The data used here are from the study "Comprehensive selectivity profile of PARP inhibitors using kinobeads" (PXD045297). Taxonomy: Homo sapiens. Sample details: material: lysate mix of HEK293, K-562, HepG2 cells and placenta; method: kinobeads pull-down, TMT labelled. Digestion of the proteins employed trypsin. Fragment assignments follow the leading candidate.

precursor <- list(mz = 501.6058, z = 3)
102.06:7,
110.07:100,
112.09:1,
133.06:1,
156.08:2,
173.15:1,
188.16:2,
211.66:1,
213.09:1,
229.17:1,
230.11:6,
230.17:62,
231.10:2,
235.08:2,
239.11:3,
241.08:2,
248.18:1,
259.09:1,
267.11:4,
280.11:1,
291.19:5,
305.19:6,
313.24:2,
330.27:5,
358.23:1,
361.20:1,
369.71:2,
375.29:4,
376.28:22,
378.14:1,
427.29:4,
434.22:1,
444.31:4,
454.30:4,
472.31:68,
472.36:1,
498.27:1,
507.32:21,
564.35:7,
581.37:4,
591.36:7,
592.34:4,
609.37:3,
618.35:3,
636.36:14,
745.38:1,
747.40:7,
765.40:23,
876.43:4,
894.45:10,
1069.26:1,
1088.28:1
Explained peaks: {"376.28": "y1", "507.32": "y2", "636.36": "y3", "765.40": "y4", "894.45": "y5", "472.31": "b2", "609.37": "b3", "305.19": "b3++", "369.71": "b4++", "618.35": "y3-H2O", "747.40": "y4-H2O", "876.43": "y5-H2O", "454.30": "b2-H2O", "591.36": "b3-H2O", "592.34": "b3-NH3", "361.20": "b4-NH3++", "330.27": "a1", "444.31": "a2", "581.37": "a3", "231.10": "int. EE-CO", "239.11": "int. HE-CO", "241.08": "int. EE-H2O", "259.09": "int. EE", "267.11": "int. HE", "102.06": "imm. E", "110.07": "imm. H", "230.17": "intact tag"}
Candidates, best first:
* K(tmt)NHEEEMK(tmt) (leaning)
* (tmt)-KNHEEEMK(tmt) (doubtful)
Too few site-determining ions to place the modification firmly.